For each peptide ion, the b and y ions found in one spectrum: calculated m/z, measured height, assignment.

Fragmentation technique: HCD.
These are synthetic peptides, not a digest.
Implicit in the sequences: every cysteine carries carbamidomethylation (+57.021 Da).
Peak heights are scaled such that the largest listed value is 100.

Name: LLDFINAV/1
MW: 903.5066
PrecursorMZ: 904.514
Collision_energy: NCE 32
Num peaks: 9
189.123 2 y2
227.175 24 b2
303.166 6 y3
342.202 100 b3
416.250 3 y4
489.271 50 b4
602.355 8 b5
716.398 3 b6
787.435 10 b7

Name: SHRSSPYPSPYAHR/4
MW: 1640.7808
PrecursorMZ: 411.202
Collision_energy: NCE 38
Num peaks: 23
156.593 3 y2^2+
175.119 100 y1
191.103 5 b3^2+
192.111 4 y3^2+
225.098 18 b2
234.619 4 b4^2+
278.135 33 b5^2+
312.178 19 y2
322.169 28 y5^2+
326.662 65 b6^2+
383.215 82 y3
408.193 40 b7^2+
444.211 15 b12^3+
456.720 11 b8^2+
468.231 10 b4
500.236 3 b9^2+
546.278 73 y4
555.263 60 b5
643.331 74 y5
652.316 3 b6
730.363 22 y6
815.379 54 b7
827.416 4 y7

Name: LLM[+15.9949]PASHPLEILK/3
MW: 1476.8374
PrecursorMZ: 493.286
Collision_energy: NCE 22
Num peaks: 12
147.113 1 y1
227.175 18 b2
356.734 5 y6^2+
374.211 9 b3
383.699 3 b7^2+
504.298 3 y9^2+
552.824 78 y10^2+
626.342 100 y11^2+
682.884 13 y12^2+
712.460 6 y6
936.551 1 y8
1104.641 3 y10

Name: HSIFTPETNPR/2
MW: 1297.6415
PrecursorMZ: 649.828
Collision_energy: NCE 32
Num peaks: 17
175.119 5 y1
225.098 100 b2
272.172 7 y2
338.182 28 b3
357.182 4 y6^2+
386.215 3 y3
485.251 11 b4
487.262 18 y4
586.298 9 b5
616.305 2 y5
683.351 1 b6
713.358 69 y6
814.405 36 y7
961.474 72 y8
1027.484 2 b9
1074.558 67 y9
1161.590 67 y10

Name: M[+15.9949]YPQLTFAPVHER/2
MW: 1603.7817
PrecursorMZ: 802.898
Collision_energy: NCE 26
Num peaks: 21
175.119 3 y1
304.162 3 y2
311.106 8 b2
408.159 2 b3
441.220 3 y3
536.217 4 b4
637.342 17 y5
647.849 100 y11^2+
649.301 5 b5
708.379 10 y6
729.380 3 y12^2+
750.349 3 b6
855.447 13 y7
897.417 1 b7
956.495 25 y8
968.455 5 b8
1069.579 13 y9
1197.637 4 y10
1294.690 24 y11
1430.677 1 b12
1457.754 1 y12

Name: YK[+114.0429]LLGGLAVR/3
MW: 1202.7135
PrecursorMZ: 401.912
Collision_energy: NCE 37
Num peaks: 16
136.074 21 Y immonium
173.116 1 y3^2+
175.119 46 y1
229.658 2 y4^2+
274.187 28 y2
345.224 100 y3
406.208 8 b2
458.309 13 y4
515.330 17 y5
519.293 17 b3
572.352 62 y6
632.377 1 b4
685.436 10 y7
689.398 2 b5
746.420 4 b6
798.520 4 y8